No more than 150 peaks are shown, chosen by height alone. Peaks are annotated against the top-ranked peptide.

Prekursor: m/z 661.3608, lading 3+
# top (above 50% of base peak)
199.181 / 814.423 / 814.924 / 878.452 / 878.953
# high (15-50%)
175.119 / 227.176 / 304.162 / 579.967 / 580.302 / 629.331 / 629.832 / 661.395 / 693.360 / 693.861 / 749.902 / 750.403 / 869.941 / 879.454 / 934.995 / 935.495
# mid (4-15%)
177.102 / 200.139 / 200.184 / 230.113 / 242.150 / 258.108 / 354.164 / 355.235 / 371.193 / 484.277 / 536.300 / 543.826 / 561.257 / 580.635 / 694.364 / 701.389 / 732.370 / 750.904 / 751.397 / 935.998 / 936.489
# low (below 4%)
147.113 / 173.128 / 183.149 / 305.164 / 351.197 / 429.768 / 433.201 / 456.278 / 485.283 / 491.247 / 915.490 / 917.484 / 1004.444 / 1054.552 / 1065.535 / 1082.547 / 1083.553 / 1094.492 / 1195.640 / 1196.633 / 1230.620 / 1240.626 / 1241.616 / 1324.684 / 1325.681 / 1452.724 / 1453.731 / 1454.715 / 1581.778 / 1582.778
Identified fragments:
- 175.119: y1
- 304.162: y2
- 433.201: y3
- 561.257: y4
- 915.490: y7
- 536.300: y8(2+)
- 629.331: y10(2+)
- 693.360: y11(2+)
- 749.902: y12(2+)
- 814.423: y13(2+)
- 878.452: y14(2+)
- 934.995: y15(2+)
- 227.176: b2
- 355.235: b3
- 484.277: b4
- 1240.626: y10-NH3
- 869.941: y14-NH3(2+)
- 199.181: a2
- 456.278: a4
- 230.113: internal QE-CO
- 242.150: internal LQ
- 258.108: internal QE
- 371.193: internal LQE
- 200.184: a2 13C
- 305.164: y2 13C
- 485.283: b4 13C
- 629.832: y10(2+) 13C
- 693.861: y11(2+) 13C
- 694.364: y11(2+) 13C2
- 750.403: y12(2+) 13C
- 750.904: y12(2+) 13C2
- 814.924: y13(2+) 13C
- 878.953: y14(2+) 13C
- 879.454: y14(2+) 13C2
- 935.495: y15(2+) 13C
- 935.998: y15(2+) 13C2
Putative peptide: LLQELQGERLQLQEER (99%)
Modifications: none
Chemical formula: C84H144N26O29
Monoisotopic mass: 1981.0593 Da
Intensity explained: 85%
Cleavages seen: 12 of 15
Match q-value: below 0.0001

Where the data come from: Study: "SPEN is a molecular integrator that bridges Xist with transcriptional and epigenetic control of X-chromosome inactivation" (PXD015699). This one is from Mus musculus. The digesting enzyme was trypsin. Fragmentation: HCD; instrument: Q Exactive HF-X.